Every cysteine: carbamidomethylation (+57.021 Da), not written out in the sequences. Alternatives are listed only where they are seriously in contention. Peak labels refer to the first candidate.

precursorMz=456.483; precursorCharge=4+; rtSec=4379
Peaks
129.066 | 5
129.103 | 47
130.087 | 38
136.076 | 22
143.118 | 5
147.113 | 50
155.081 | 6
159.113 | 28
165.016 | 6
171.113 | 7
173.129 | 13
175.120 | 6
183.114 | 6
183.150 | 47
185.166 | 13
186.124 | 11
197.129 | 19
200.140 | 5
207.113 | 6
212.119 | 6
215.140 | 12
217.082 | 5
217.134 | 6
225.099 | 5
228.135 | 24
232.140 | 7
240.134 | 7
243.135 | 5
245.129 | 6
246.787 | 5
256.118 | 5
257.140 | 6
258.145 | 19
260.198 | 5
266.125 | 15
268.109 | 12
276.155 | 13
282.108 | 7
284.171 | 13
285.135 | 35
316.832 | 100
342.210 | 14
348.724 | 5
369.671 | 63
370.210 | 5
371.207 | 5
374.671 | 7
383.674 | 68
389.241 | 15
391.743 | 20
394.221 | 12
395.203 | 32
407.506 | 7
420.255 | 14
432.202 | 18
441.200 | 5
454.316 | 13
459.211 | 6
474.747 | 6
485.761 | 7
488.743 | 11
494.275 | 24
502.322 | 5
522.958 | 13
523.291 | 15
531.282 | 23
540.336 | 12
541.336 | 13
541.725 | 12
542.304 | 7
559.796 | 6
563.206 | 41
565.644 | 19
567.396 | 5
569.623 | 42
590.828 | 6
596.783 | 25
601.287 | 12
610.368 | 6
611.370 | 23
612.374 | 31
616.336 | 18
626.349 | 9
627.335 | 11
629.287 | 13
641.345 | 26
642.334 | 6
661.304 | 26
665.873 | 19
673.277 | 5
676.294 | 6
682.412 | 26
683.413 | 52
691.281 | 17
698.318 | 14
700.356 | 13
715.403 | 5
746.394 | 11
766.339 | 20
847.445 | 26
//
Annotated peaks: y1 +K = 147.113, y2 +E = 276.155, y3 +L = 389.241, y4 +L = 502.322, y6 +DE = 746.394, y7 +T = 847.445, b5 = 629.287, b6 +H = 766.339, b6 2+ = 383.674, b6 3+ = 256.118, b7 2+ +P = 432.202, b8 2+ +I = 488.743, b10 2+ +TD = 596.783, b11 2+ +E = 661.304, b11 3+ = 441.200, y1-H2O = 129.103, y1-NH3 = 130.087, y2-H2O = 258.145, b6-H2O 2+ = 374.671, a5 = 601.287, internal ITDE = 459.211, Imm-Y = 136.076
Proposed sequence: HYRDGHPITDELLEK (prob. 99%)
Mods: none
Elemental formula: C80H123N23O26
Calculated mass: 1821.9010 Da
Cleavages seen: 10 of 14
Protein: Neurolysin, mitochondrial (Nln, Q91YP2)
Location: 548-562
Taxon: Mus musculus
Order not shown by the fragments: H1-G5

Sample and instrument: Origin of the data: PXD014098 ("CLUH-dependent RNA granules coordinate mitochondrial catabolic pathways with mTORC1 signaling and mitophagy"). Organism of origin: Mus musculus. Recorded for this sample: material: primary hepatocytes; genotype: liver-specific Cluh knockout. The protease used was trypsin. Instrument: Q Exactive (fragmentation by HCD).